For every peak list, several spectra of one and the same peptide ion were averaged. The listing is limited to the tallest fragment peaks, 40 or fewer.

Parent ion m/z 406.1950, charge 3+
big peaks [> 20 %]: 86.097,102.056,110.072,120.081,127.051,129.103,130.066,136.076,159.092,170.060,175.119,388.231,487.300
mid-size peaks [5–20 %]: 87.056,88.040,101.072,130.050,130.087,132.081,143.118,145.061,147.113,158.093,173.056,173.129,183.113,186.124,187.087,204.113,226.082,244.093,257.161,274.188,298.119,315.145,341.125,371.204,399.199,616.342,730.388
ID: GDWQNEVNVR - secure, 99%
Protein match: Formate acetyltransferase 1 (pflB, P09373)
Protein positions: 18-27
Peak assignments:
87.056	Imm-N
88.040	Imm-D
101.072	Imm-Q
102.056	Imm-E
145.061	a_2
158.093	y_1-NH3
159.092	Imm-W
173.056	b_2
175.119	y_1
226.082	internal-NE-H2O
244.093	internal-NE
257.161	y_2-NH3
274.188	y_2
315.145	internal-WQ
341.125	b_3-H2O
371.204	y_3-NH3
388.231	y_3
487.300	y_4
616.342	y_5
730.388	y_6

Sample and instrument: Sample: Escherichia coli. Fragmentation type: HCD.